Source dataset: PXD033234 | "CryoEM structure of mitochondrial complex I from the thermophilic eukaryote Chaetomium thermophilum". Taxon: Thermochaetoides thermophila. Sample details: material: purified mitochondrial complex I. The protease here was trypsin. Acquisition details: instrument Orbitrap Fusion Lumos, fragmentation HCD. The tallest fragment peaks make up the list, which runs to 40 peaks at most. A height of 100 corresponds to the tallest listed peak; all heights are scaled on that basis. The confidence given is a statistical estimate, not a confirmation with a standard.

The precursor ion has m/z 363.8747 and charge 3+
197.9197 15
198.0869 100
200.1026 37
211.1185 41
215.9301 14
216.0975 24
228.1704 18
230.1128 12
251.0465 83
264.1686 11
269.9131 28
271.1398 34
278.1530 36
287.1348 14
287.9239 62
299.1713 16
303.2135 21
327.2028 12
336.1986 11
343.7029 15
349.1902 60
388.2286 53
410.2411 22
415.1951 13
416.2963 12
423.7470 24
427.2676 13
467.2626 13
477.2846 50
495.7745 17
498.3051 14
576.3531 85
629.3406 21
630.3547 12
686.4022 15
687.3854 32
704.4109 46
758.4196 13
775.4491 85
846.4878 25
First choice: VGSAAQVKAMK
Reliability: 0.99
Lower-ranked matches: none in contention
Error: +1.0 ppm | Bonds covered: 9 of 10 | Measured neutral mass: 1088.602 Da | Residues the ladder does not order: M10-K11
Assigned peaks: int. GSA-H2O 198.0869; int. AQ 200.1026; int. GSA 216.0975; int. VK 228.1704; int. SAA 230.1128; int. AAQ 271.1398; y2 278.1530; int. GSAA 287.1348; int. AQV 299.1713; y3 349.1902; y7++ 388.2286; y8++ 423.7470; int. AQVK 427.2676; y9++ 467.2626; y4 477.2846; y10++ 495.7745; y5 576.3531; y6-NH3 687.3854; y6 704.4109; y7-NH3 758.4196; y7 775.4491; y8 846.4878